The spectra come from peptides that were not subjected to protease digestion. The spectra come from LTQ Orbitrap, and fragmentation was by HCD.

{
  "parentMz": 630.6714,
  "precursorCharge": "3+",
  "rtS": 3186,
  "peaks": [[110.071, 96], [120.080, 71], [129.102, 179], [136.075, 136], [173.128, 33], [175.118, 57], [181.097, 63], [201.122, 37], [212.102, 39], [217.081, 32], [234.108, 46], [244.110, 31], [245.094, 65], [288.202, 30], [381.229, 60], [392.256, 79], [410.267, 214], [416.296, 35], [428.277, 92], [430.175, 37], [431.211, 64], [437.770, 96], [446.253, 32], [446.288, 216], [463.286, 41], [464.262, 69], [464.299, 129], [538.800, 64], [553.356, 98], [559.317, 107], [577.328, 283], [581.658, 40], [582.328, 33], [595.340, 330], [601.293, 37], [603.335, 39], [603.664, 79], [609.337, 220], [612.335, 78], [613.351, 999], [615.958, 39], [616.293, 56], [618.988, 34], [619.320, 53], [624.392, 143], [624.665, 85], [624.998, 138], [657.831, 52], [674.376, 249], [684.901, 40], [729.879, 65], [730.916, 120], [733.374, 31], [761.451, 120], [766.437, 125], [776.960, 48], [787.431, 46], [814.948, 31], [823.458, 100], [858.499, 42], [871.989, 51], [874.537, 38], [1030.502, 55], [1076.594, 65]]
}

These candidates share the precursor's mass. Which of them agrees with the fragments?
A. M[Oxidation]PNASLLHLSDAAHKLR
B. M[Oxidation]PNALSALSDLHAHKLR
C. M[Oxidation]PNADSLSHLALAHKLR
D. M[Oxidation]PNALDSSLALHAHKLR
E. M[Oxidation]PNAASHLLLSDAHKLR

M[Oxidation]PNALSALSDLHAHKLR, option B. Matches (b and y ions) = 11 for A, 19 for B, 11 for C, 16 for D and 11 for E.

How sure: 99%
Ion assignments: 110.071 -> immonium H, 175.118 -> y1, 181.097 -> b2-CH4SO, 245.094 -> b2, 288.202 -> y2, 381.229 -> y6 2+, 416.296 -> y3, 430.175 -> b4, 437.770 -> y7 2+, 538.800 -> y9 2+, 553.356 -> y4, 581.658 -> y16 3+, 595.340 -> y10 2+, 609.337 -> p-CH4SO 3+, 624.392 -> y5, 624.665 -> p-H2O 3+, 624.998 -> p-NH3 3+, 674.376 -> y12 2+, 730.916 -> y13 2+, 761.451 -> y6, 766.437 -> y14 2+, 814.948 -> y15-NH3 2+, 823.458 -> y15 2+, 871.989 -> y16 2+, 874.537 -> y7, 1076.594 -> y9